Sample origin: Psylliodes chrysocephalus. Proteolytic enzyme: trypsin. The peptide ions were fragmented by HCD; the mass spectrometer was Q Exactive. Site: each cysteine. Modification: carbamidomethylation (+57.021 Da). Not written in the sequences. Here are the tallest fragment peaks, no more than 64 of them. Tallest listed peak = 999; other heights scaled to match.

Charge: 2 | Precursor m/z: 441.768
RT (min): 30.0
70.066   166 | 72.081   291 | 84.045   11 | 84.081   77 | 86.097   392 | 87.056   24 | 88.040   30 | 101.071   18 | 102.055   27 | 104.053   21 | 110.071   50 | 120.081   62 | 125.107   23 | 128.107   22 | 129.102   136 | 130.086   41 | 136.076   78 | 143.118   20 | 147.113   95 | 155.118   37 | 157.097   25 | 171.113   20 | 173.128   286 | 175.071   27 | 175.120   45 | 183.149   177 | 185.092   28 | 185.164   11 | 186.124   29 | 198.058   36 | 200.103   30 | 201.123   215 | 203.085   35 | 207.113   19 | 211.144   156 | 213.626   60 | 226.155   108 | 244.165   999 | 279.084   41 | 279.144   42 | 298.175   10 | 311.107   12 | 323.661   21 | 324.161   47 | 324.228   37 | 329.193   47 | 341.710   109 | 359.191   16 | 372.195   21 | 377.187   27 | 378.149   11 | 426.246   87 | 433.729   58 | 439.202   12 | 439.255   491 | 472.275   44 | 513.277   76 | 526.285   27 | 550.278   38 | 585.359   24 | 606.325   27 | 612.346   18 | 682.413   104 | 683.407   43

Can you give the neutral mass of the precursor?
Applying (m/z − 1.00728) × 2 yields 881.521 Da.

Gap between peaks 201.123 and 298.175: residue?
The residue matching the gap of 97.052 is proline (P), residue mass 97.053.

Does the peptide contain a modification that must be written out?
No reportable modification.

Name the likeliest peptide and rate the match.
LSPILDPK - 99%

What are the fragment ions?
70.066: immonium P, 84.081: immonium K-NH3, 86.097: immonium L/I, 88.040: immonium D, 129.102: y1-H2O, 130.086: y1-NH3, 147.113: y1, 157.097: internal SP-CO, 173.128: a2, 183.149: internal PI-CO, 185.092: internal SP, 201.123: b2, 211.144: internal PI, 226.155: y2-H2O, 244.165: y2, 298.175: b3, 324.228: internal PIL, 341.710: y6²⁺, 359.191: y3, 439.255: internal PILD, 472.275: y4, 585.359: y5, 682.413: y6